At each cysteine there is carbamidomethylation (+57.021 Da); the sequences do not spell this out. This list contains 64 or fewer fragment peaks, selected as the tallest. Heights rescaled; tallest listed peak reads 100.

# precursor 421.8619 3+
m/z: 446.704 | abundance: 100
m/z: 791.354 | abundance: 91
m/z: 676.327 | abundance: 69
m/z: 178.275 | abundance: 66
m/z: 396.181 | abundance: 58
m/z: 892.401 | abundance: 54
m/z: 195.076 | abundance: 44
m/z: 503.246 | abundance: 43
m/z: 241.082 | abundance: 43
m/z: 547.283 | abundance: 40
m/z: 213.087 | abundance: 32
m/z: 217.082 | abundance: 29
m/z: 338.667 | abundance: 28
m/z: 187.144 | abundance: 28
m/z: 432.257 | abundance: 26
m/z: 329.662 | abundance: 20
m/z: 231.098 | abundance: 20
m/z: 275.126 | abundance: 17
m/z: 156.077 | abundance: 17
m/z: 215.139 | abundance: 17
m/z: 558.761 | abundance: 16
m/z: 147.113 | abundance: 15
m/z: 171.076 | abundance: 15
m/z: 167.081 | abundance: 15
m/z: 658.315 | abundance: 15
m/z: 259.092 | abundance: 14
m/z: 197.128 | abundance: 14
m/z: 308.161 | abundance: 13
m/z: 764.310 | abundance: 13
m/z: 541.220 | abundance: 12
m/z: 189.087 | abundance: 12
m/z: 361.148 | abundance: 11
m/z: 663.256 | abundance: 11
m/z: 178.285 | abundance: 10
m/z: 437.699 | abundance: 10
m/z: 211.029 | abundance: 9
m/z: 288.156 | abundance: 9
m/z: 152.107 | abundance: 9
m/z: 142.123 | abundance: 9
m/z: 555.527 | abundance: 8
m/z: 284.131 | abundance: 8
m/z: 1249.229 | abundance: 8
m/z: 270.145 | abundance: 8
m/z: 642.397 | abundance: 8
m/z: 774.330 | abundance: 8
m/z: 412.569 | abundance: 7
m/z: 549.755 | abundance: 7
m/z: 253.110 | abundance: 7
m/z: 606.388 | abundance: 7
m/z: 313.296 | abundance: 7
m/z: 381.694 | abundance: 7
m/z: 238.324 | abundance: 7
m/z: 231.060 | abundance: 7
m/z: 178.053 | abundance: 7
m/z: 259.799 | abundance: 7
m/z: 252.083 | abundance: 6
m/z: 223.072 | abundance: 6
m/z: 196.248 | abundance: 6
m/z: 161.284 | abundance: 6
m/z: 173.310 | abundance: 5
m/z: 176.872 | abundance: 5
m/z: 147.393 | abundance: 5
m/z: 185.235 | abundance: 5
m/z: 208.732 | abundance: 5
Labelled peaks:
ion	m/z
y1 +K	147.113
y3 +RE	432.257
y4 +D	547.283
y5 +E	676.327
y5 2+	338.667
y6 +D	791.354
y6 2+	396.181
y7 +T	892.401
y7 2+	446.704
y8 2+ +L	503.246
b2 +EE	259.092
y5-H2O	658.315
y5-H2O 2+	329.662
y6-NH3	774.330
y7-H2O 2+	437.699
y9-H2O 2+	558.761
b2-H2O	241.082
a2	231.098
internal-LT-CO	187.144
internal-TD-CO	189.087
internal-LT-H2O	197.128
internal-LT	215.139
internal-TD	217.082
Rank 1: EELTDEDREK
How sure: 99%
PTMs: none | Formula: C50H82N14O24 | Theoretical neutral mass: 1262.5626 Da | Error: +1.0 ppm | Bond coverage: 7 of 9 | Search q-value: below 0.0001 | From protein: Centrosomal protein kizuna (KIZ, Q2M2Z5) | Location: 126-135 | Protein's organism: Homo sapiens

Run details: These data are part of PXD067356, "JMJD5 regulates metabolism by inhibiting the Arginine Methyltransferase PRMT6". Organisms in this study: Homo sapiens and Mus musculus. The sample: genotype: JMJD5 wild type. Digestion protease: trypsin. Acquisition details: instrument Orbitrap Fusion Lumos, fragmentation HCD.